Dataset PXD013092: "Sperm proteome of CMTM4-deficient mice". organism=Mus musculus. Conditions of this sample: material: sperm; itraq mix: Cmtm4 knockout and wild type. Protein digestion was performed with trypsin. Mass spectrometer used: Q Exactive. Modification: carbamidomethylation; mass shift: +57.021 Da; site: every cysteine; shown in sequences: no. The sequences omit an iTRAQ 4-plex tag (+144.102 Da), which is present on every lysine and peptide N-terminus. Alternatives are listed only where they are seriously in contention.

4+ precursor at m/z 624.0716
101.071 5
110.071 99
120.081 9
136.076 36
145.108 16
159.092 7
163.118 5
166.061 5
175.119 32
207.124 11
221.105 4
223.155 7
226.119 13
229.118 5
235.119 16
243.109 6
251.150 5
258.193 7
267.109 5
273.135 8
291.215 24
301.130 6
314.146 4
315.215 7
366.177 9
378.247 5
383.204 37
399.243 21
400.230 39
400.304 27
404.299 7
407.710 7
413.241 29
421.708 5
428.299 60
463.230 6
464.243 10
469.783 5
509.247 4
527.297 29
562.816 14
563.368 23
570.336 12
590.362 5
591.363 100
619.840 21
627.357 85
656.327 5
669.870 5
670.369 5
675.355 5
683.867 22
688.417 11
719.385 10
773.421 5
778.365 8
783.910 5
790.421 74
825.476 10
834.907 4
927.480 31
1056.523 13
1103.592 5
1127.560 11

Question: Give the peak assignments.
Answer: immonium Q (101.071); immonium H (110.071); immonium Y (136.076); whole tag (145.108); y1 (175.119); int. PH-28 (207.124); int. HI-28 (223.155); int. PQ (226.119); int. ID (229.118); int. PH (235.119); int. NQ (243.109); int. HI (251.150); b1 (258.193); int. EH (267.109); int. HY-28 (273.135); int. HY (301.130); int. ANQ (314.146); b2 (315.215); int. HID (366.177); y3-17 (383.204); y3 (400.230); a3 (400.304); b6^2 (413.241); b3 (428.299); int. PHID (463.230); y8^2 (464.243); b7^2 (469.783); b8^2 (527.297); b9^2 (562.816); a4 (563.368); y5 (570.336); b4 (591.363); b10^2 (619.840); y6 (627.357); b11-17^2 (675.355); b11^2 (683.867); b5 (688.417); b12^2 (719.385); y14^2 (778.365); b13^2 (783.910); y7 (790.421); b6 (825.476); y15^2 (834.907); y8 (927.480); y9 (1056.523); y10 (1127.560)

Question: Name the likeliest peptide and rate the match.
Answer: {"LGLYPHIDANQAEHYGGIPQR": 0.99}

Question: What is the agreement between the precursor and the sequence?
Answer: theoretical_mz=624.0743; error=-4.4 ppm.

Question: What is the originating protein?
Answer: Hyaluronidase PH-20 (Spam1, P48794), residues 96 to 116.

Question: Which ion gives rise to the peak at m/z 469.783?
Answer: At m/z 469.783 the ion is b7^2, which denotes the first 7 residues (LGLYPHI), charge 2+.

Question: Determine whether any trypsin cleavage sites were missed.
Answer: None were missed.